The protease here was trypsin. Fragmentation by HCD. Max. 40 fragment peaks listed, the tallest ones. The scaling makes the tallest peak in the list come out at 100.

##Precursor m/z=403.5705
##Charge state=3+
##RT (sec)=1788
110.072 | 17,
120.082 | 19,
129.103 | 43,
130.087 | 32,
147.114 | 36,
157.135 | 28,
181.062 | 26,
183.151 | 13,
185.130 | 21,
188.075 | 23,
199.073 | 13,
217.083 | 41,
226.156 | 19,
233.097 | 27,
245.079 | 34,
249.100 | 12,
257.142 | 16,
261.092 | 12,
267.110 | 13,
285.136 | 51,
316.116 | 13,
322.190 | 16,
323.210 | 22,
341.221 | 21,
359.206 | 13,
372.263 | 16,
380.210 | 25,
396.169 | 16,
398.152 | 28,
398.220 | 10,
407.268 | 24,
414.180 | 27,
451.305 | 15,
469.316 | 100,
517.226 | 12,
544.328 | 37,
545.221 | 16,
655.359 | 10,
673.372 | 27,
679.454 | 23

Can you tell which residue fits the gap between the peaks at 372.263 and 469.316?
The spacing comes out at 97.053. That corresponds to proline (P), residue mass 97.053.

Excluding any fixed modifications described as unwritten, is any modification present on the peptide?
No modification to report.

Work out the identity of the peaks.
{"469.316": "y4", "129.103": "y1-H2O", "217.083": "a2", "147.114": "y1", "245.079": "b2", "130.087": "y1-NH3", "679.454": "y6", "323.210": "int(PPK)", "372.263": "y3", "451.305": "y4-H2O", "316.116": "b3"}

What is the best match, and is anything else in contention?
DEAITPLPPKK, very high, 99%

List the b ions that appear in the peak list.
b2 and b3.

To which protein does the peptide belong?
Mimecan (OGN, P20774), residues 76 to 86.